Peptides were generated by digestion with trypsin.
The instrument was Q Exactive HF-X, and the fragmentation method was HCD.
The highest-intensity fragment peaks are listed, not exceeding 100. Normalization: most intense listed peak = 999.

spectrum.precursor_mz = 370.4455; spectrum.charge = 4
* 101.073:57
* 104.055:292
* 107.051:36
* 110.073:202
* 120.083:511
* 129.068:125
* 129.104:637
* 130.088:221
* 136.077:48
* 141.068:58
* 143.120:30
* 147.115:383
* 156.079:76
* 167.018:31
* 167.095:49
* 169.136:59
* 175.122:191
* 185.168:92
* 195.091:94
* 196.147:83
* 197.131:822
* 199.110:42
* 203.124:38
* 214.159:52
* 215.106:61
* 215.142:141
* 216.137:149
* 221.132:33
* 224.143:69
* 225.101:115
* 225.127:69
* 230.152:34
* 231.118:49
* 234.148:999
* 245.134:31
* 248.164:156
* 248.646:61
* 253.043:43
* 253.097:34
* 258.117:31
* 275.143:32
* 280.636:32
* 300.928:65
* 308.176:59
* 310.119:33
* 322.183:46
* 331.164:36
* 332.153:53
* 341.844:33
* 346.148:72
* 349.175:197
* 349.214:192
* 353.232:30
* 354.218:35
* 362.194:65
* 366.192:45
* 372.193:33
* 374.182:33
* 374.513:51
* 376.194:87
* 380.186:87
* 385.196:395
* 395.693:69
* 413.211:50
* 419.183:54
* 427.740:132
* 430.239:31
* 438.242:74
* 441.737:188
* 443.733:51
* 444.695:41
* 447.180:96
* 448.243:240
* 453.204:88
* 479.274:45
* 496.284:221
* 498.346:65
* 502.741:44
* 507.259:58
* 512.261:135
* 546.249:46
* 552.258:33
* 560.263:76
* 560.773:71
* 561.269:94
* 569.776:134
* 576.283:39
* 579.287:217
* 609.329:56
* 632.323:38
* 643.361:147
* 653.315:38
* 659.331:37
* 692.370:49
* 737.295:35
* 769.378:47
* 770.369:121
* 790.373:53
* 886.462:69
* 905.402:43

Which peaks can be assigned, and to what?
147.115 y1 +K | 234.148 y2 +S | 349.175 y3 +D | 448.243 y4 +V | 579.287 y5 +M | 692.370 y6 +I | 886.462 y8 +GH | 443.733 y8^2+ | 512.261 y9^2+ +H | 341.844 y9^3+ | 569.776 y10^2+ +N[+0.9840] | 380.186 y10^3+ | 413.211 y11^3+ +V | 129.104 y1-H2O | 130.088 y1-NH3 | 216.137 y2-H2O | 331.164 y3-H2O | 332.153 y3-NH3 | 430.239 y4-H2O | 561.269 y5-H2O | 560.773 y10-H2O^2+ | 224.143 b2-H2O | 225.127 b2-NH3 | 438.242 b4-H2O | 576.283 b5-NH3 | 632.323 b6-H2O | 769.378 b7-H2O | 770.369 b7-NH3 | 385.196 b7-H2O^2+ | 441.737 b8-H2O^2+ | 507.259 b9-H2O^2+ | 101.073 a1 | 214.159 a2 | 366.192 parent-NH3^4+ | 167.095 internal HG-CO | 195.091 internal HG | 203.124 internal MV-CO | 215.106 internal VN[+0.9840] | 225.101 internal N[+0.9840]H-CO | 231.118 internal MV | 245.134 internal IM | 253.097 internal N[+0.9840]H | 308.176 internal GHI | 310.119 internal N[+0.9840]HG | 346.148 internal MVD | 447.180 internal N[+0.9840]HGH | 104.055 M immonium | 110.073 H immonium

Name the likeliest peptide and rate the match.
1. QLVN[+0.9840]HGHIMVDSK	confident, 98%

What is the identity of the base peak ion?
The m/z 234.148 peak is y2, meaning the last 2 residues (SK), charge 1+.

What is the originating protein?
Small ribosomal subunit protein uS4 (rpsD, A0AB35G0T1, Leuconostoc gelidum), residues 113 to 125.